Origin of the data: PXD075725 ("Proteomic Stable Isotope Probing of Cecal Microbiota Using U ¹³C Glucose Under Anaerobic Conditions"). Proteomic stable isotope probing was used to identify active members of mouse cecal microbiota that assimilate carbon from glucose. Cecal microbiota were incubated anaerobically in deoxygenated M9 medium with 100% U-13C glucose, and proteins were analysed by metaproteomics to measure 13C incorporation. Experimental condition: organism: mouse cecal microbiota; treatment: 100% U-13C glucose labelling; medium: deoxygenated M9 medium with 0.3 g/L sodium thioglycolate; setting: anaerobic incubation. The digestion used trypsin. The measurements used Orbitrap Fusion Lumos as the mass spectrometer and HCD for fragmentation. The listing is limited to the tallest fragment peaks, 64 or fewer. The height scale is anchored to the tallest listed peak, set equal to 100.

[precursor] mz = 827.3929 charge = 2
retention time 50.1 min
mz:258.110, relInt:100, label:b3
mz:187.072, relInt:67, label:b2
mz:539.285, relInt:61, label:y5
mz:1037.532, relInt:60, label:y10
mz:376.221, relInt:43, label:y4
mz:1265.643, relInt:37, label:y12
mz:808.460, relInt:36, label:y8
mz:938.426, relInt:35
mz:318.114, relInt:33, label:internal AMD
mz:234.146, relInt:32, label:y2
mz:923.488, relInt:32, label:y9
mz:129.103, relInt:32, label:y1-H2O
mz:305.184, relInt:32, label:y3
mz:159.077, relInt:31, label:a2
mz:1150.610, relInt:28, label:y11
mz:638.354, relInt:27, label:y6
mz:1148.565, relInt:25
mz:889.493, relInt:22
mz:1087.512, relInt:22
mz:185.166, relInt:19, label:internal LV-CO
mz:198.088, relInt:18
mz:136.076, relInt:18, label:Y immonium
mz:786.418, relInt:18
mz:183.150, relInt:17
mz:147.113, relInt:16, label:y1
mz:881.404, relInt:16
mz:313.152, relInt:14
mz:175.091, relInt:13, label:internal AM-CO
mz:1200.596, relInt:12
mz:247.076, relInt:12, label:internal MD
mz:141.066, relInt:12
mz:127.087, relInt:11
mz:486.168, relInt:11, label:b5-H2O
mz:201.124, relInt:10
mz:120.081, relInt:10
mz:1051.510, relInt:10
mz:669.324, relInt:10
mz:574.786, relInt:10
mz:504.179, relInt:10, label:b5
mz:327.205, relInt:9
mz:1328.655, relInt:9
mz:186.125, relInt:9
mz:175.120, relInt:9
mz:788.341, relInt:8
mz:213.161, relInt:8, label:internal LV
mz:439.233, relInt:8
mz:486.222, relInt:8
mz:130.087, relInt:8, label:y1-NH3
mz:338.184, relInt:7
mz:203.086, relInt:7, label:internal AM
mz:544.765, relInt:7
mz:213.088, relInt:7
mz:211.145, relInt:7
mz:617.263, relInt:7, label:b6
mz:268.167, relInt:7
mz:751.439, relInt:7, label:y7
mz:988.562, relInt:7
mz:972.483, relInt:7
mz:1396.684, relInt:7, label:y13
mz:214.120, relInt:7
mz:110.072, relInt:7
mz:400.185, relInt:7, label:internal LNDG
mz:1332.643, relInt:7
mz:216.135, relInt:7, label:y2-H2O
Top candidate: GEAMDLNDGLVYAASK
Estimated probability: 99%
Mods: none; Molecular formula: C70H112N18O26S; Backbone bonds with an ion: 14 of 15; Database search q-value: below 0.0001; Neutral mass: 1652.771 Da; Order taken from the database: G1-E2